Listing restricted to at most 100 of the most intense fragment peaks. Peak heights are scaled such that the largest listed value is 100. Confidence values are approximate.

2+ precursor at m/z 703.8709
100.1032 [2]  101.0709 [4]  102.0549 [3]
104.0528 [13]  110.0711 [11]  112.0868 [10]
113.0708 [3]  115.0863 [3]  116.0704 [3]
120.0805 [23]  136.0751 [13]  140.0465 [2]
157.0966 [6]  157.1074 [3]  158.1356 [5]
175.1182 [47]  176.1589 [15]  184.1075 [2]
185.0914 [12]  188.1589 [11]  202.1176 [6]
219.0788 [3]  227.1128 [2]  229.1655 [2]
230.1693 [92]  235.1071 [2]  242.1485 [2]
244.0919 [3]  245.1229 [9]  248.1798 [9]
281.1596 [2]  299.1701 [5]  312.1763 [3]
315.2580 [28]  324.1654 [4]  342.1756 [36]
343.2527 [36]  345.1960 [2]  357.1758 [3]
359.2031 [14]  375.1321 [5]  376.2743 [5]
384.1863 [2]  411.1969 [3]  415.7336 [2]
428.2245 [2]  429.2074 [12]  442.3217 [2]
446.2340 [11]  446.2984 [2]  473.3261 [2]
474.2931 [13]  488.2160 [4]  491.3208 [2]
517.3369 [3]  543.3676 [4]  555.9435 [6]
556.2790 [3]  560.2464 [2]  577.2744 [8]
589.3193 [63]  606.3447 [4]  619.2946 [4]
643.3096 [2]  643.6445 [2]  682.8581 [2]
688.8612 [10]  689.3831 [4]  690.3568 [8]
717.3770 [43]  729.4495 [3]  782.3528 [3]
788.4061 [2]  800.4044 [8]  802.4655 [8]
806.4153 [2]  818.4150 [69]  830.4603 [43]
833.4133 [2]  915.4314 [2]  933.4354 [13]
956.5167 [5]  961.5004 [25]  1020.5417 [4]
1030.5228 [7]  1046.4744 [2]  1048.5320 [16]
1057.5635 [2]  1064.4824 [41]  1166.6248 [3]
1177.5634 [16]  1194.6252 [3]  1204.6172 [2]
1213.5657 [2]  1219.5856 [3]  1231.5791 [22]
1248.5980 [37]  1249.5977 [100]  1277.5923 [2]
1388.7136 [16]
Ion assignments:
y1 +R	175.1182
y3 +PS	359.2031
y4 +S	446.2340
y5 +M	577.2744
y6 +L	690.3568
y7 +Q	818.4150
y8 +D	933.4354
y9 +M	1064.4824
b1 +[TMT6plex]-I	343.2527
b2 +M	474.2931
b3 +D	589.3193
b4 +Q	717.3770
b5 +L	830.4603
b6 +M	961.5004
b7 +S	1048.5320
y1-18	157.1074
y2-17	245.1229
y3-17	342.1756
y4-18	428.2245
y4-17	429.2074
y5-17	560.2464
y7-18	800.4044
y8-18	915.4314
y9-18	1046.4744
b7-18	1030.5228
a1	315.2580
a2	446.2984
a4	689.3831
a5	802.4655
a7	1020.5417
int(SP-28)	157.0966
int(SP)	185.0914
int(MS)	219.0788
int(QL)	242.1485
int(DQ)	244.0919
int(DQL)	357.1758
int(MDQ)	375.1321
int(MDQL)	488.2160
imm. Q	101.0709
imm. M	104.0528
imm. R-17	112.0868
tag ion	230.1693
Best hit: [TMT6plex]-IMDQLMSPSR
Certainty: 99%
Modified residues: a TMT 6/10/11-plex tag on the N-terminus | Elemental formula: C56[13C]4H104N15[15N]O18S2 | Theoretical neutral mass: 1405.7260 Da | Mass error: +0.9 ppm | Share of listed intensity explained: 64% | Backbone bonds with an ion: 8 of 9 | Precursor neutral mass: 1405.727 Da | Residues whose order the peaks leave open: P8-S9

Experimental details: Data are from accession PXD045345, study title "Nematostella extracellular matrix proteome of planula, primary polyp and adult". The material is from Nematostella vectensis. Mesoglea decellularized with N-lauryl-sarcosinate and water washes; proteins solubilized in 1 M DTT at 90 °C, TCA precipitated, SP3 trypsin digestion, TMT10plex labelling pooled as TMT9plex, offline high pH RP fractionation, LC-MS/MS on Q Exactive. Experimental condition: material: decellularized mesoglea (extracellular matrix). For digestion, trypsin was used. Measurements were performed with Q Exactive as the instrument.